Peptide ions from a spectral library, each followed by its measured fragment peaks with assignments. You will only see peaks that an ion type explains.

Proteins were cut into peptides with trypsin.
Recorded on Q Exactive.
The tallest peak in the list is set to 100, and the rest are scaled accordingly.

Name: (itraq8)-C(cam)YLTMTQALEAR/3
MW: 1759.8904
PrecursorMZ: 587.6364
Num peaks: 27
101.071 18 imm. Q
104.053 36 imm. M
133.042 12 imm. C(cam)
136.075 100 imm. Y
158.092 12 y1-NH3
175.119 37 y1
215.139 5 int(LT)
229.129 5 y2-NH3
230.112 9 int(TQ)
246.155 36 y2
301.148 5 int(TQA)
375.196 13 y3
437.241 5 a1
465.237 73 b1
488.278 21 y4
559.318 34 y5
600.307 21 a2
628.302 44 b2
670.354 6 y6-NH3
687.376 26 y6
713.385 9 a3
741.387 21 b3
788.426 31 y7
824.423 23 b4-H2O
842.422 12 b4
919.457 18 y8
1020.511 20 y9
Chance of being right: 99%